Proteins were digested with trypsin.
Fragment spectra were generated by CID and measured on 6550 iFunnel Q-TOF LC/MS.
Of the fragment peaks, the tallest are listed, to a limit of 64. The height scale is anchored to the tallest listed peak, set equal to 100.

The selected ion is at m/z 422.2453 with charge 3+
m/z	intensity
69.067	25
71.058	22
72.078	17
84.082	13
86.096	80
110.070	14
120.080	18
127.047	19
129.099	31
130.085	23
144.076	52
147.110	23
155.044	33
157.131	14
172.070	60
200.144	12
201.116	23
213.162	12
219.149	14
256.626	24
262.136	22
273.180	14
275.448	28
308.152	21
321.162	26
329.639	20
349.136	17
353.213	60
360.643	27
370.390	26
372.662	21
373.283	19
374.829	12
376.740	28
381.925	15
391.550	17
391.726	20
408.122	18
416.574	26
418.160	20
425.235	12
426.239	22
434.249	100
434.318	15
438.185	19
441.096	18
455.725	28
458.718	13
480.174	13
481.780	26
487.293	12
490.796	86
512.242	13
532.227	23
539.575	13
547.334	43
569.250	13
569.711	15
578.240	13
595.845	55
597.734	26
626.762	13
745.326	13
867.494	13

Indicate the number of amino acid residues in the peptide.
11 residues in total.

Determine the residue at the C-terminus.
K, that is, lysine.

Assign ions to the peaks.
y1 +K 147.11; y3 +LI 373.28; y6 2+ +HEL 376.74; y7 +D 867.49; y7 2+ 434.25; y8 2+ +I 490.80; y9 2+ +L 547.33; b2 +GN 172.07; y1-NH3 130.09; y8-H2O 2+ 481.78; y10-NH3 2+ 595.85; b2-NH3 155.04; a2 144.08; prec-NH3 3+ 416.57; immonium K-NH3 84.08; immonium L/I 86.10; immonium H 110.07

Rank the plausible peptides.
GNLIDHELLIK
Confidence: near certain, 99%

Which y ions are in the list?
y1, y3, y6, y7, y8 and y9.

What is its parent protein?
Zinc finger CCCH domain-containing protein 6 (L484_019404, W9RQS9, Morus notabilis), residues 236 to 246.